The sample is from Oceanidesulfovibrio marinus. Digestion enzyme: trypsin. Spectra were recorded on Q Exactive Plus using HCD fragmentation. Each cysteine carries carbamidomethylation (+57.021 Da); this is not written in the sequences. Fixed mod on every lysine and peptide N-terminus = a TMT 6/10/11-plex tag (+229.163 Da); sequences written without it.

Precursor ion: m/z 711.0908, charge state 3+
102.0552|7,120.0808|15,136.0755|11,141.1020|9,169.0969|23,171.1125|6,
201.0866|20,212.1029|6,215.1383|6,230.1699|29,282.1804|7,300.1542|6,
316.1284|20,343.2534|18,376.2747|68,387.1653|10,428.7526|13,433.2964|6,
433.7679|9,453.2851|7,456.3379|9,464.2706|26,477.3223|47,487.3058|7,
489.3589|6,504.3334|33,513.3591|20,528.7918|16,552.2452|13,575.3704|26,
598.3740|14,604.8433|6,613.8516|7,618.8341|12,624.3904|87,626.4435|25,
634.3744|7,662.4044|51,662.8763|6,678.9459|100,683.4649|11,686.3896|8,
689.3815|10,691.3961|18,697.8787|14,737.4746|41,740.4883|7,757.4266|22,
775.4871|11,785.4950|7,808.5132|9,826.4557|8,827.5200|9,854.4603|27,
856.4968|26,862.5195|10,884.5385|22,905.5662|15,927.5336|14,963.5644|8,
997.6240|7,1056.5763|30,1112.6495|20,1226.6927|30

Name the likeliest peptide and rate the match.
IGIIGGSGLDNPAIFTK
Assignment confidence: 0.99

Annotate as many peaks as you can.
120.0808 -> imm. F; 230.1699 -> cleaved tag; 282.1804 -> int(PAI); 343.2534 -> b1; 376.2747 -> y1; 453.2851 -> y6++; 477.3223 -> y2; 513.3591 -> b3; 624.3904 -> y3; 626.4435 -> b4; 683.4649 -> b5; 737.4746 -> y4; 740.4883 -> b6; 808.5132 -> y5; 827.5200 -> b7; 884.5385 -> b8; 905.5662 -> y6; 997.6240 -> b9; 1112.6495 -> b10; 1226.6927 -> b11

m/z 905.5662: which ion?
That's y6 at m/z 905.5662, in other words the last 6 residues (PAIFTK), charge 1+.